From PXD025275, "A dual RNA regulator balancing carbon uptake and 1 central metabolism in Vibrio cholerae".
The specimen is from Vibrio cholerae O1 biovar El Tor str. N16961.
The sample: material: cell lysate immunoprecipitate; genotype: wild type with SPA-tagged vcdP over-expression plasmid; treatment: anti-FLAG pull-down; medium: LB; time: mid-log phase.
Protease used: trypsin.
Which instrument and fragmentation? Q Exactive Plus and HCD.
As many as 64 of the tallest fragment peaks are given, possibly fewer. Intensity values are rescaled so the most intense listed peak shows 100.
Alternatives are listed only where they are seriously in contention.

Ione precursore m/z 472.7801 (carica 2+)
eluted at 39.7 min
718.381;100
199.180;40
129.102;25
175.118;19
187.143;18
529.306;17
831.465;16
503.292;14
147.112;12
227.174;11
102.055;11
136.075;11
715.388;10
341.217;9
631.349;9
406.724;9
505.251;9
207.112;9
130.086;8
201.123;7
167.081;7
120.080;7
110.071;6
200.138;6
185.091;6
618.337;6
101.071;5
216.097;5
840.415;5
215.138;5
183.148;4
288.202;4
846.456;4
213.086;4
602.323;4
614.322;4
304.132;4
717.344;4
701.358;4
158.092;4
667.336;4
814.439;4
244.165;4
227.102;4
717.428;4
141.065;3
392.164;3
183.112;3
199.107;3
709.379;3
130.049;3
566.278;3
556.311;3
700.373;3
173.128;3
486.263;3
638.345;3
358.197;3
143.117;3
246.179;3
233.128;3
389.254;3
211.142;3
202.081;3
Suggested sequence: LLSQNTLR, high, 99%
Mods: none
Calculated monoisotopic mass: 943.5451 Da
Precursor mass error: +0.6 ppm
Matched intensity: 53%
Bond coverage: 7 of 7
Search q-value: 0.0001
Taxon: Vibrio cholerae
Neutral mass: 943.546 Da
Residues whose order the peaks leave open: none
What each peak is: 101.071 (imm(Q)), 158.092 (y1-NH3), 173.128 (internal LS-CO), 175.118 (y1), 183.112 (internal LS-H2O), 187.143 (internal TL-CO), 199.180 (a2), 201.123 (internal LS), 215.138 (internal TL), 216.097 (internal SQ), 227.174 (b2), 288.202 (y2), 389.254 (y3), 486.263 (y4-NH3), 503.292 (y4), 556.311 (b5), 614.322 (y5-NH3), 631.349 (y5), 700.373 (y6-H2O), 701.358 (y6-NH3), 718.381 (y6), 814.439 (y7-NH3), 831.465 (y7)